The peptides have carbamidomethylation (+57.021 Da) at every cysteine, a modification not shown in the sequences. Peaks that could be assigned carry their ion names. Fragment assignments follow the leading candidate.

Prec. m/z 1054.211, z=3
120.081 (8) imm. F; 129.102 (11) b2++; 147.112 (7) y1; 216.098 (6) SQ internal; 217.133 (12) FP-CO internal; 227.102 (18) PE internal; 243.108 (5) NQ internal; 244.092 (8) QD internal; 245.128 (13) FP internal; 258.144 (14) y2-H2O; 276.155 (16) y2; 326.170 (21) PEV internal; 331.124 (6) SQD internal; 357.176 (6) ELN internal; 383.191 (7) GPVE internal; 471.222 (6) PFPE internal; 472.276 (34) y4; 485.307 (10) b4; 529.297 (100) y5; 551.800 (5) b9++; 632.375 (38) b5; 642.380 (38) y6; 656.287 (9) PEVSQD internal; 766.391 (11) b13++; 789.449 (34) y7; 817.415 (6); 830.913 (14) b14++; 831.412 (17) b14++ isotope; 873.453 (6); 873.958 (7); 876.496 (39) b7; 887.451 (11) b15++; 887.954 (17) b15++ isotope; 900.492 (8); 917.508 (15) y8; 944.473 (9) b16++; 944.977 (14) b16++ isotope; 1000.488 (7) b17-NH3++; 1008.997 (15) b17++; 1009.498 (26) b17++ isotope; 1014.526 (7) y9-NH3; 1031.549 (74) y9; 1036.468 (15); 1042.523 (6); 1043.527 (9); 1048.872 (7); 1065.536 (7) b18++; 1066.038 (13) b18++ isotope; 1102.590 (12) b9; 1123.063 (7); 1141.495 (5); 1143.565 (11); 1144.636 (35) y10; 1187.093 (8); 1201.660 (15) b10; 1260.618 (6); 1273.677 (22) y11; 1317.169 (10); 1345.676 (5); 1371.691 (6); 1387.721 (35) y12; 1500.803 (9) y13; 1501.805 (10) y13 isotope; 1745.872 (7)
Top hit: KKEVFPFPEVSQDELNEINQFLGPVEK [99%]
Calculated monoisotopic mass: 3159.6128 Da; Backbone bonds with an ion: 19 of 26; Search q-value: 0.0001; Protein's organism: Homo sapiens; Stretches of unproven order: E3-V4, P6-F7, P8-E9, S11-D13, P24-V25

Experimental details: The sample originates from Homo sapiens. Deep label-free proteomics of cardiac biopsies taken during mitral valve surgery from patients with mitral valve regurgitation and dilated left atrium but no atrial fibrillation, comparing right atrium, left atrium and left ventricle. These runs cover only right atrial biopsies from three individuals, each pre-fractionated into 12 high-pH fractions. Experimental condition: material: right atrium biopsy; clinical group: mitral valve regurgitation; fraction: 2. Digestion was done with trypsin. The fragmentation method was HCD, and the measurements were made on Q Exactive.